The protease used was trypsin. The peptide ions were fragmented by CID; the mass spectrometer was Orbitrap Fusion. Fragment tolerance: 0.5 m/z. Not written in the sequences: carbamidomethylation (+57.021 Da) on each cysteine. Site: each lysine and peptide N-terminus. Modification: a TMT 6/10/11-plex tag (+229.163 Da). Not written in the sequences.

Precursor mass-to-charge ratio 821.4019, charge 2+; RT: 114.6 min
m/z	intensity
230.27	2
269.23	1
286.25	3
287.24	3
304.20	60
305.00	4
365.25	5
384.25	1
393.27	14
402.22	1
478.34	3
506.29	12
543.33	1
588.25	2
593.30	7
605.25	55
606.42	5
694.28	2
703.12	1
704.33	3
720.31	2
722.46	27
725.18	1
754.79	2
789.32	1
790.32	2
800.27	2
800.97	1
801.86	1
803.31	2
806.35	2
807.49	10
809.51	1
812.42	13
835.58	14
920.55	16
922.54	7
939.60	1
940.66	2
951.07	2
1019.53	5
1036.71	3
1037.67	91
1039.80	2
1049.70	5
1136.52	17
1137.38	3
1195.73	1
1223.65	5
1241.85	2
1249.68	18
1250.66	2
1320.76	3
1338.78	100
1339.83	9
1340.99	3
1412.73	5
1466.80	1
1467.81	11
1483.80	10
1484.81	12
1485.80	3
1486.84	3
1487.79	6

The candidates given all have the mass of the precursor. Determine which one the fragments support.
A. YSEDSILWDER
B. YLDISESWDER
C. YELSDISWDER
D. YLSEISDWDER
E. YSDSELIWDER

D, sequence YLSEISDWDER. In terms of matched b and y ions, the counts are 8 for A, 10 for B, 10 for C, 18 for D and 8 for E.

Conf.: confident, 99%
Marked peaks: 304.20 y2, 605.25 y4, 720.31 y5, 807.49 y6, 920.55 y7, 1049.70 y8, 1136.52 y9, 1249.68 y10, 393.27 b1, 506.29 b2, 593.30 b3, 722.46 b4, 835.58 b5, 922.54 b6, 1037.67 b7, 1223.65 b8, 1338.78 b9, 1467.81 b10, 286.25 y2-H2O, 287.24 y2-NH3, 588.25 y4-NH3, 704.33 b4-H2O, 1019.53 b7-H2O, 1320.76 b9-H2O, 365.25 a1, 478.34 a2, 694.28 a4, 812.42 prec-H2O²⁺, 606.42 y4 iso1, 1137.38 y9 iso1, 1250.66 y10 iso1, 1339.83 b9 iso1